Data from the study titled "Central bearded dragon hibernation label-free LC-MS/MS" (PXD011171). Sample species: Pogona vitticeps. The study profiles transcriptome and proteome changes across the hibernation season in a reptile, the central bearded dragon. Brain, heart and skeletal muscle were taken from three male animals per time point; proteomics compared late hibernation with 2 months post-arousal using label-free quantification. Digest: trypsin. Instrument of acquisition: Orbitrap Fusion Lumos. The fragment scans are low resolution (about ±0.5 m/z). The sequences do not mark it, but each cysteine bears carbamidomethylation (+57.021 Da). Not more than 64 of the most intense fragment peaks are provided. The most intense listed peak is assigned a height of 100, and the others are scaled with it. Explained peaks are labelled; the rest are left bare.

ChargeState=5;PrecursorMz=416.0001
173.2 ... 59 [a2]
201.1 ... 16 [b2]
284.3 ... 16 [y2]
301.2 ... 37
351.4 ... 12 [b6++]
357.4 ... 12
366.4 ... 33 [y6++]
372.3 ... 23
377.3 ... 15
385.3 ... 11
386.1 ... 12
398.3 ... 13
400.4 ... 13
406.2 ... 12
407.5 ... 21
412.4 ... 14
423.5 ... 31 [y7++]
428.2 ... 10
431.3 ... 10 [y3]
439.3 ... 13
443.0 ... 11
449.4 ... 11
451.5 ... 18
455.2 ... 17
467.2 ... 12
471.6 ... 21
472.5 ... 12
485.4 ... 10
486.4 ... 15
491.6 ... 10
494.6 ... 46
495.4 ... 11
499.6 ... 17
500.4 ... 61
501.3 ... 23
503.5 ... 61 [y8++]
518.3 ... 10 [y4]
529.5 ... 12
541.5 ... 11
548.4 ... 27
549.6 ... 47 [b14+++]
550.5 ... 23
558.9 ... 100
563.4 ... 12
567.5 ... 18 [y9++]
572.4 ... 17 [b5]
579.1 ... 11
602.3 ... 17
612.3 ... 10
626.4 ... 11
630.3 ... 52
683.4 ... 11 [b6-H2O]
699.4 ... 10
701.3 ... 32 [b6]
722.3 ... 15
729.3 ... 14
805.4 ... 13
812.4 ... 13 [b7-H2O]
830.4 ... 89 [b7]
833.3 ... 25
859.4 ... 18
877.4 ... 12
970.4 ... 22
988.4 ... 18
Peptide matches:
1. TVYHAEEIQCNGRSFHK (0.99)
Formula: C89H134N28O28S; Calculated mass: 2074.9643 Da; Error: -0.1 ppm; Explained intensity: 34%; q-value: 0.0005; Source protein: Cysteine and glycine-rich protein 3 (CSRP3, A0A6J0SQ70)